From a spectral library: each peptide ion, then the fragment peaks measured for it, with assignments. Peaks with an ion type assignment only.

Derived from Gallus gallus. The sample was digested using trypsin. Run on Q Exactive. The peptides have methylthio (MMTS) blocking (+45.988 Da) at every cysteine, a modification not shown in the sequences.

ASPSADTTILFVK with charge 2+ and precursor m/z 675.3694
	120.08 <59> = imm. F
	131.08 <30> = a2
	147.11 <49> = y1
	215.14 <9> = internal TI
	238.12 <28> = b3-H2O
	246.18 <26> = y2
	256.13 <17> = b3
	371.16 <35> = internal PSAD
	393.25 <36> = y3
	431.22 <7> = internal DTTI
	472.21 <7> = internal PSADT
	506.33 <28> = y4
	573.25 <8> = internal PSADTT
	587.33 <16> = y11-H2O²⁺
	596.34 <100> = y11²⁺
	619.42 <12> = y5
	720.46 <15> = y6
	821.51 <29> = y7
	936.54 <43> = y8
	1007.58 <62> = y9
	1076.60 <10> = y10-H2O
	1094.61 <98> = y10
	1191.67 <17> = y11
Confidence: 99%

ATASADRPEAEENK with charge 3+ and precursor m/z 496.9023
	102.06 <17> = imm. E
	129.10 <92> = y1-H2O
	131.08 <7> = y2²⁺
	147.11 <55> = y1
	155.08 <28> = b2-H2O
	173.09 <44> = b2
	226.12 <38> = b3-H2O
	261.16 <25> = y2
	390.20 <38> = y3
	486.74 <14> = y8²⁺
	579.77 <28> = y10²⁺
	614.78 <7> = b12²⁺
	623.29 <74> = y11²⁺
	649.80 <13> = y12-H2O²⁺
	658.81 <100> = y12²⁺
	709.33 <11> = y13²⁺
Confidence: 99%

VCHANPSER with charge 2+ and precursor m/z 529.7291
	110.07 <100> = imm. H
	175.12 <19> = y1
	209.10 <13> = internal HA
	221.08 <9> = a2
	386.13 <14> = b3
	405.70 <49> = y7²⁺
	480.19 <18> = y8²⁺
	488.25 <24> = y4
	602.29 <33> = y5
	673.33 <60> = y6
	810.39 <16> = y7
Confidence: 99%

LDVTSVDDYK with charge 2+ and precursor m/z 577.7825
	136.08 <100> = imm. Y
	189.09 <5> = internal TS
	201.12 <55> = a2
	229.12 <67> = b2
	310.18 <53> = y2
	316.15 <6> = internal DVT
	328.19 <5> = b3
	425.20 <19> = y3
	540.23 <24> = y4
	639.30 <14> = y5
	726.33 <45> = y6
	809.37 <7> = y7-H2O
	827.38 <66> = y7
	926.45 <31> = y8
	1041.47 <22> = y9
Confidence: 99%